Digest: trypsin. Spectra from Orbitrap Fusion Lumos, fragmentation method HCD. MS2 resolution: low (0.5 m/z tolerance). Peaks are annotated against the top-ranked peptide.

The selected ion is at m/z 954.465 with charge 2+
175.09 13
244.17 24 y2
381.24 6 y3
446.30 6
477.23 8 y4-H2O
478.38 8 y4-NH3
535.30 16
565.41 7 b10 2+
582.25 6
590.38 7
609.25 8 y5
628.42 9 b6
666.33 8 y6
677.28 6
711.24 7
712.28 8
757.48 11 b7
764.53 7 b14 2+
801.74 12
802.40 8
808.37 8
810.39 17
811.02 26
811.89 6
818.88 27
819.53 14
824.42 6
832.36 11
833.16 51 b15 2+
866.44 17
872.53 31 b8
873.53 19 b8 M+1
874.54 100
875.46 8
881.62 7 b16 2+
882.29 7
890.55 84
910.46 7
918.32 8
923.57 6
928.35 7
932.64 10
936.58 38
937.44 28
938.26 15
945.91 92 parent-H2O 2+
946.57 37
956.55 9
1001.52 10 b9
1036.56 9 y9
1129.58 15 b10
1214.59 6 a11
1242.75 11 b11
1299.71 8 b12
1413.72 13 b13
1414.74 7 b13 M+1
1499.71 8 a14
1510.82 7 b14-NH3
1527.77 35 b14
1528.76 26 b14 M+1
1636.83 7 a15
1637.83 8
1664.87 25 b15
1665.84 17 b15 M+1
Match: RGTALEEDEQLGNNHPK - 0.99
Mods: none
Elemental formula: C78H126N26O30
Backbone bonds with an ion: 11 of 16